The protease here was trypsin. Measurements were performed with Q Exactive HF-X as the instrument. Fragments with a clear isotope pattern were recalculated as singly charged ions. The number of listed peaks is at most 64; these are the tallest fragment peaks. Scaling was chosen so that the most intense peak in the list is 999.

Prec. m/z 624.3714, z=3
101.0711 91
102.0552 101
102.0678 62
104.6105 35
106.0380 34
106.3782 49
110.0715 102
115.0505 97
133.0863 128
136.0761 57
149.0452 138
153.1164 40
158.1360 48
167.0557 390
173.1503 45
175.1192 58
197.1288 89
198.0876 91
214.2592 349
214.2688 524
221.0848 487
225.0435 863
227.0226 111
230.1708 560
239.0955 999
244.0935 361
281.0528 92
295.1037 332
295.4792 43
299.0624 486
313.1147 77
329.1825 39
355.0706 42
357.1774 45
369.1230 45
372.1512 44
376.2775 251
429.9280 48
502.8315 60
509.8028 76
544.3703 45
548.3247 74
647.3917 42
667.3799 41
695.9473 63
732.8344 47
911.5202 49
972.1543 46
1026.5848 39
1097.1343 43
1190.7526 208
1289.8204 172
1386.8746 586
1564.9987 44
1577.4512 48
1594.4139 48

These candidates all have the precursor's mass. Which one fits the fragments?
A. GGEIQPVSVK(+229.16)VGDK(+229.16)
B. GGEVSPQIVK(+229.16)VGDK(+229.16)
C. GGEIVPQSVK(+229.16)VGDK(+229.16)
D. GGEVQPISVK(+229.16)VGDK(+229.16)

A. How many b and y ions does each candidate match? 10 for A, 6 for B, 8 for C and 7 for D.

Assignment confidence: 0.99
Peak labels:
Imm-Q: 101.0711
Imm-E: 102.0552
b2: 115.0505
cleaved tag: 230.1708
b3: 244.0935
a4: 329.1825
b4: 357.1774
y1: 376.2775
y5^2+: 502.8315
internal SVK(+229.16): 544.3703
y3: 548.3247
y4: 647.3917
y7: 1190.7526
y8: 1289.8204
y9: 1386.8746